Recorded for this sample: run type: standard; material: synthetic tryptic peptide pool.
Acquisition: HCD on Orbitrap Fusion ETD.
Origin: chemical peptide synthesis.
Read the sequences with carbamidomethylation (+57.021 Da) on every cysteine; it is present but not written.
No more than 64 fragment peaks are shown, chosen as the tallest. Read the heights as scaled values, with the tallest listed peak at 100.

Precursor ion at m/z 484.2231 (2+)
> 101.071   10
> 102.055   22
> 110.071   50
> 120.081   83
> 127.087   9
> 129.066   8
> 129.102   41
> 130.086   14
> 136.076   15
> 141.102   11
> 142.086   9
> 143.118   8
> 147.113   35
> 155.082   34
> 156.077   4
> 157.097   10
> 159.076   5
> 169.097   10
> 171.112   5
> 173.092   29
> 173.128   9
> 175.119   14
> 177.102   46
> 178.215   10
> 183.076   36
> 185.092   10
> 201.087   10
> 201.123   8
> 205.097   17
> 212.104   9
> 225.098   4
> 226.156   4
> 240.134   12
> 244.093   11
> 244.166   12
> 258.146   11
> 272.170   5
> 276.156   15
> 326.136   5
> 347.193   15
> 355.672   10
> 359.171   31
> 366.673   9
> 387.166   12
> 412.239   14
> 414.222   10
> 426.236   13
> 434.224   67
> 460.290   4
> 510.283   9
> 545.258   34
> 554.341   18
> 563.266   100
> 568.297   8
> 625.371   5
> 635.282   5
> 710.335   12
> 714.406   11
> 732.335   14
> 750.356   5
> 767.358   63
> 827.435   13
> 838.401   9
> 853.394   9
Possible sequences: {"EAGFESAEK": "99%"}
PTMs: none
Theoretical neutral mass: 966.4294 Da
Bond coverage: 8 of 8
Precursor neutral mass: 966.432 Da
Identified fragments:
101.07: int(AG-CO)
102.06: a1
120.08: immonium F
129.07: int(AG)
129.10: y1-H2O
130.09: y1-NH3
147.11: y1
159.08: int(SA)
173.09: a2
177.10: int(GF-CO)
183.08: b2-H2O
201.09: b2
205.10: int(GF)
258.15: y2-H2O
276.16: y2
347.19: y3
355.67: y6 2+
387.17: b4-H2O
434.22: y4
545.26: y5-H2O
563.27: y5
710.34: y6
767.36: y7
838.40: y8